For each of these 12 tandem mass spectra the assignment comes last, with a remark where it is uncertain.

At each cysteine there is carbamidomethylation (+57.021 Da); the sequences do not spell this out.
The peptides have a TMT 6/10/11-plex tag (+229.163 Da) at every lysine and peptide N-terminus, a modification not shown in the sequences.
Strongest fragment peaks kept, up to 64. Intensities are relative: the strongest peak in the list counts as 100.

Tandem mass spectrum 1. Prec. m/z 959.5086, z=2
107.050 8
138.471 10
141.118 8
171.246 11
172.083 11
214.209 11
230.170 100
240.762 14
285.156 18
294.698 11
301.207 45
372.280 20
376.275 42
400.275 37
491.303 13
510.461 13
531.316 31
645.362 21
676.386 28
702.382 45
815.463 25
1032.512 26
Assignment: no confident match
Neutral mass: 1917.003 Da

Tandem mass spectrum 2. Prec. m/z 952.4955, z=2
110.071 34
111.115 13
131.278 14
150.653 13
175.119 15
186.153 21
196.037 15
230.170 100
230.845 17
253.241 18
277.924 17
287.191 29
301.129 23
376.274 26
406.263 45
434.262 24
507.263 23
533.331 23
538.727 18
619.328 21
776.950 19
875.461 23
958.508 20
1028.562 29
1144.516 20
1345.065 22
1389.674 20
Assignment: unknown
Neutral mass: 1902.976 Da

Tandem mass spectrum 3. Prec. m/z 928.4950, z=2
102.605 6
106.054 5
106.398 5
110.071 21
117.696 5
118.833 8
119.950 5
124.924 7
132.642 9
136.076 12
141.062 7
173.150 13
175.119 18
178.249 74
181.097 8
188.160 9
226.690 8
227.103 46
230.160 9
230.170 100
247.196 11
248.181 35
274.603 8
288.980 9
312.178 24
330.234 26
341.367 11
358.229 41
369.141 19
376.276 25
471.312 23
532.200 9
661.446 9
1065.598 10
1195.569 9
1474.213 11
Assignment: unassigned
Neutral mass: 1854.975 Da

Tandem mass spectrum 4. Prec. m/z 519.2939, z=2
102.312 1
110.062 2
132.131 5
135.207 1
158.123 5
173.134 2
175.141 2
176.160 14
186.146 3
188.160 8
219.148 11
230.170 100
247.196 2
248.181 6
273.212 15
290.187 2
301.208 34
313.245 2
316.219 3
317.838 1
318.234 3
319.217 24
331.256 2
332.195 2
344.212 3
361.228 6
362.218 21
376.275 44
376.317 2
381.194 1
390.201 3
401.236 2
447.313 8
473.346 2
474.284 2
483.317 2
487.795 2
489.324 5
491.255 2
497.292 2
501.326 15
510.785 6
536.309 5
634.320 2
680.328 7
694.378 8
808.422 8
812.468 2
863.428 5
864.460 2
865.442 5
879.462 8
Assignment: unknown
Neutral mass: 1036.573 Da

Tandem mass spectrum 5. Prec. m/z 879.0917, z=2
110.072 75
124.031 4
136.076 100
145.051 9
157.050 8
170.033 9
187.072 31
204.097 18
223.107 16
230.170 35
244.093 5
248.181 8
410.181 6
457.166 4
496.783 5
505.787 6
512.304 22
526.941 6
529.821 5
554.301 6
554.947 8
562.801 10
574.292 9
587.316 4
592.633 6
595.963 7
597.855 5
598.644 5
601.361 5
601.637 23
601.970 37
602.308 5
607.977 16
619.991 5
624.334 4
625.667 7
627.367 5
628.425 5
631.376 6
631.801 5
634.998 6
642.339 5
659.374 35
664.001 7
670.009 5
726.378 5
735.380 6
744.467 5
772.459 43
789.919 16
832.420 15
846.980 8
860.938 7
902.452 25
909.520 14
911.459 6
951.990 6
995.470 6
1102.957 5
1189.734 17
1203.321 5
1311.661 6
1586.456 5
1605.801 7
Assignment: no peptide assigned
Neutral mass: 1756.169 Da

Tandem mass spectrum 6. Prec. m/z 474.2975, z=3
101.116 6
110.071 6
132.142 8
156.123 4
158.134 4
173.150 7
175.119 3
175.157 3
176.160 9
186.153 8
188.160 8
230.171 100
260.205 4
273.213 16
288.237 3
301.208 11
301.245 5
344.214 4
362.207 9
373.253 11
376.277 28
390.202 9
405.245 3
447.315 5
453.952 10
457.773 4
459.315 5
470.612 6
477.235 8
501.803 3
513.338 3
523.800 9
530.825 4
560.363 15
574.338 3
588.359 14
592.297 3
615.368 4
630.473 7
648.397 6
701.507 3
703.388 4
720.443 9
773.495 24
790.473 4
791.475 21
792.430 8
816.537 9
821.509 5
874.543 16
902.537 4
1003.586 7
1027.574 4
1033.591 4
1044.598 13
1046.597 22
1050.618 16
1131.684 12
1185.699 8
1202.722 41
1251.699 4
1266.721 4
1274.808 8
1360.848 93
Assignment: none found
Neutral mass: 1419.871 Da

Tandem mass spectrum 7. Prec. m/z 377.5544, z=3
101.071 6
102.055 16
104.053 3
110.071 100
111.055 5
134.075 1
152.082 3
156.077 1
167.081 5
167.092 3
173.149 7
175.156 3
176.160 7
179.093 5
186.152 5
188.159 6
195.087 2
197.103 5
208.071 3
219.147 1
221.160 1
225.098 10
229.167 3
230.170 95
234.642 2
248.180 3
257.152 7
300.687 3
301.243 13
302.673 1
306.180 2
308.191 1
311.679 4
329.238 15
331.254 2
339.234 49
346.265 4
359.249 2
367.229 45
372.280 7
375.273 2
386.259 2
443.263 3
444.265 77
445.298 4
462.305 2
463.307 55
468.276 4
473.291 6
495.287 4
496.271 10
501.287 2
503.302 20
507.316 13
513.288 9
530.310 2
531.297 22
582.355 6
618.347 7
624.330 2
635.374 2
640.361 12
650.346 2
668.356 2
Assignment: unidentified
Neutral mass: 1129.641 Da

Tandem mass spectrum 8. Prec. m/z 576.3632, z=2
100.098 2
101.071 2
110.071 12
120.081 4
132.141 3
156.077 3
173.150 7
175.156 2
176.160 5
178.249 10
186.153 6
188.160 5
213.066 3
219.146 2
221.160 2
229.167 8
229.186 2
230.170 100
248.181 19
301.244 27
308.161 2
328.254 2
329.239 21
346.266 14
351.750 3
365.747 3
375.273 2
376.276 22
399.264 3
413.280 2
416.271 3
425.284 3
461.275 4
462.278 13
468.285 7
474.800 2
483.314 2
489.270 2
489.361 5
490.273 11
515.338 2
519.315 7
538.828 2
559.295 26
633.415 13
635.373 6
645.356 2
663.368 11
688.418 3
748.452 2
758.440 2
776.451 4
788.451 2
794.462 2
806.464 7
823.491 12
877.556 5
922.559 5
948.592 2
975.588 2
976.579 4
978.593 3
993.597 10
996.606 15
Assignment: unassigned
Neutral mass: 1150.712 Da

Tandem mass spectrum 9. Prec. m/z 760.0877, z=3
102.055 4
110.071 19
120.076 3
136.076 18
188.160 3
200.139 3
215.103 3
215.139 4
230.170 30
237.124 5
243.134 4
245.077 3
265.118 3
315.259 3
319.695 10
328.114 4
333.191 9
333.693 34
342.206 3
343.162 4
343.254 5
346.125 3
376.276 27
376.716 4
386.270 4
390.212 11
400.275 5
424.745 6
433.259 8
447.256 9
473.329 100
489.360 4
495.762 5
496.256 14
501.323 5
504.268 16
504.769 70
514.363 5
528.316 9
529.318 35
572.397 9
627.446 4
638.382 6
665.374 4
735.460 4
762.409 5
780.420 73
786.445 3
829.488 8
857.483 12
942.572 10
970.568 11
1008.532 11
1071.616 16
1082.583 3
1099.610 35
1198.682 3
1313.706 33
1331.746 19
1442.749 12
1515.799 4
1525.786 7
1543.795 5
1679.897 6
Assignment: no peptide assigned
Neutral mass: 2277.241 Da

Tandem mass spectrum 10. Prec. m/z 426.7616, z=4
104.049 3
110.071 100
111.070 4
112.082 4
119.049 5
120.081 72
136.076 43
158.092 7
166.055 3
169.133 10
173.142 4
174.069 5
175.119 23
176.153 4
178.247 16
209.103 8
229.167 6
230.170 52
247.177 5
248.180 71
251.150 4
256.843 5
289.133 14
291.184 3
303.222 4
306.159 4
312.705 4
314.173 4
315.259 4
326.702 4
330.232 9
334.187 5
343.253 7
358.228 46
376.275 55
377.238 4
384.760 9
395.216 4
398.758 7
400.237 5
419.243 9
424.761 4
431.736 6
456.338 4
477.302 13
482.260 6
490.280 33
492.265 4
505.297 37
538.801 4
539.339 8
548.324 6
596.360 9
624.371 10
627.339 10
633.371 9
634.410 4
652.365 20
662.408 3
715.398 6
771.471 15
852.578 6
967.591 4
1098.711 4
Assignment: no peptide assigned
Neutral mass: 1703.017 Da

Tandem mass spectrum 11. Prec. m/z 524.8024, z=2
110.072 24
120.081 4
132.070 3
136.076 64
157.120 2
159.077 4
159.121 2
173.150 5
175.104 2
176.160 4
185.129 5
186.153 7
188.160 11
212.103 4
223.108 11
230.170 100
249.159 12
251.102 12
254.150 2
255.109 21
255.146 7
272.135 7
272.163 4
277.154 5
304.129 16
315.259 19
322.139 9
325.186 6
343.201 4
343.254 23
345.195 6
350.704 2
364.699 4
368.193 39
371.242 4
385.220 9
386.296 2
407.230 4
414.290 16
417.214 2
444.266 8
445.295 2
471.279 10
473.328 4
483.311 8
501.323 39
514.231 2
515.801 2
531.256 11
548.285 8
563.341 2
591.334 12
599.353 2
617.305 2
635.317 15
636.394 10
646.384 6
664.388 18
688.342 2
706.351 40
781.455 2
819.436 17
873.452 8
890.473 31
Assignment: none found
Neutral mass: 1047.590 Da

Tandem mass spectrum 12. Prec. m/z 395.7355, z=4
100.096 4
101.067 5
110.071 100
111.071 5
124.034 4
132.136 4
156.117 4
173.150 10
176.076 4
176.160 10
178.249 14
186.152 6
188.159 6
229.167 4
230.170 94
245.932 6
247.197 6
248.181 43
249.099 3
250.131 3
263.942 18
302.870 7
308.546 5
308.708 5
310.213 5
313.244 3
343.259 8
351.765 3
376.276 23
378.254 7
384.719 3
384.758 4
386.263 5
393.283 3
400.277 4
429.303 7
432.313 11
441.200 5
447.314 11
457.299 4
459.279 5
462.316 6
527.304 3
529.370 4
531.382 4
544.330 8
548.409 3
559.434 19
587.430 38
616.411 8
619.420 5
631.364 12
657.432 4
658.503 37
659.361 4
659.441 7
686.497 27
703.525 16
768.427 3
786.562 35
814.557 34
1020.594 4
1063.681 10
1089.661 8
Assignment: not identified
Neutral mass: 1578.913 Da

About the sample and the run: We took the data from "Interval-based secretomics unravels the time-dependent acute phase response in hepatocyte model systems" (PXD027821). Source species: Homo sapiens. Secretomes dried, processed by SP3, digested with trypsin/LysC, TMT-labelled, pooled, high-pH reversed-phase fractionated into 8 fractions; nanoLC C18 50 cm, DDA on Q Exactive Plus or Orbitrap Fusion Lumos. Proteins were cut into peptides with trypsin.